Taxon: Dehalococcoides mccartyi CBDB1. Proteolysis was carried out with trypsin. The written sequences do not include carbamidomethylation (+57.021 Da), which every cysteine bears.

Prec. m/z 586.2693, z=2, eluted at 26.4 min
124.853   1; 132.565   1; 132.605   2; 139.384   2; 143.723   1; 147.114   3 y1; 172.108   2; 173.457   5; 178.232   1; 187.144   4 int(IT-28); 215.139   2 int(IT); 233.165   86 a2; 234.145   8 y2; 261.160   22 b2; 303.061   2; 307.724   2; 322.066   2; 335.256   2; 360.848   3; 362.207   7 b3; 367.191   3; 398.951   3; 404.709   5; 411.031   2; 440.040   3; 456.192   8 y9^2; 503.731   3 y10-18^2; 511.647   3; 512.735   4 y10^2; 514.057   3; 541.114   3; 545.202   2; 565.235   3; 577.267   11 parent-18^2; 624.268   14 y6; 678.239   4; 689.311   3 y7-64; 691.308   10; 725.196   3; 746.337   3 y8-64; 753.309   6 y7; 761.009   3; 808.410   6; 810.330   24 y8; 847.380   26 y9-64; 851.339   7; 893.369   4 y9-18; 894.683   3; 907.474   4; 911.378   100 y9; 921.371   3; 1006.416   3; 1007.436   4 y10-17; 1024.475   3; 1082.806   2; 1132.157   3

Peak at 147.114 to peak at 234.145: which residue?
gap=87.031; residue=serine (S); residue mass=87.032

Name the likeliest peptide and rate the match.
FITGEGM[+15.9949]ADSK
Certainty: 0.99

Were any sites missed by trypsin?
It has none.

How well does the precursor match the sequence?
The expected m/z is 586.2686, making the error +1.2 ppm.

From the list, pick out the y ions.
y1, y2, y6, y7, y8, y9 and y10.